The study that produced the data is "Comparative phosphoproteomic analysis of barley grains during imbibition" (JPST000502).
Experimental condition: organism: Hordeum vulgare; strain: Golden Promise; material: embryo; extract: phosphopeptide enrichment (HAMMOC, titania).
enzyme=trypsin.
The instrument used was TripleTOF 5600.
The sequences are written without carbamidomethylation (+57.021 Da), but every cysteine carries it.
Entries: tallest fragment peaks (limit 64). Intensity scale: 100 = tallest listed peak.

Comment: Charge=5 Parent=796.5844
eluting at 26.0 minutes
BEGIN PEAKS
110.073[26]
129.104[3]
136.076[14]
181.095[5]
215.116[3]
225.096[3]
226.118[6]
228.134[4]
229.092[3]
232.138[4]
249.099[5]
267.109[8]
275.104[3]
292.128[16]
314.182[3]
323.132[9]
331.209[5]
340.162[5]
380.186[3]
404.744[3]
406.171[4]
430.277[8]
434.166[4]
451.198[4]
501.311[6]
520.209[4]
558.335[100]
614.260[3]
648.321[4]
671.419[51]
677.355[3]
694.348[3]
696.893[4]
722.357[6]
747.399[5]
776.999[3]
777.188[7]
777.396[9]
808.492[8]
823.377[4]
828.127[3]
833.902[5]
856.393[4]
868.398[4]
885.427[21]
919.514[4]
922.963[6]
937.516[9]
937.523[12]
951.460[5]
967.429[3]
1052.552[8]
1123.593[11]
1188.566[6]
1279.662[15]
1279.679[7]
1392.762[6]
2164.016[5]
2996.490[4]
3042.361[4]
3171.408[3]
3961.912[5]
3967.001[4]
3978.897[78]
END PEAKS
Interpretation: YQNNKPGT(ph)PVRSPANNDAQESHTIGVADEHIGAVVGR [75%]; YQNNKPGTPVRS(ph)PANNDAQESHTIGVADEHIGAVVGR [20%]
Observed mass: 3977.886 Da
Assigned peaks for the leading candidate: y6+ = 558.335, parent+ = 3978.897, y7+ = 671.419, imm(H) = 110.073, b8-H3PO4+ = 885.427, b2+ = 292.128, imm(Y) = 136.076, y9+ = 937.523, y11+ = 1123.593, y10+ = 1052.552, y8+ = 808.492, int(EH) = 267.109, y4+ = 430.277, y13+ = 1279.679, y5+ = 501.311, y14+ = 1392.762, int(EH-H2O) = 249.099, y3+ = 331.209, y15++ = 747.399, b20-H3PO4+ = 2164.016, b4+ = 520.209, int(GVA) = 228.134, y9-H2O+ = 919.514, y29+ = 2996.490, b28+ = 3042.361, y2+ = 232.138, y14++ = 696.893, b3+ = 406.171, b5+ = 648.321, int(SH) = 225.096, b2-NH3+ = 275.104, y2-NH3+ = 215.116, parent-H3PO4^5 = 776.999, y3-NH3+ = 314.182, y8++ = 404.744, b29+ = 3171.408, b17++ = 967.429, int(NN) = 229.092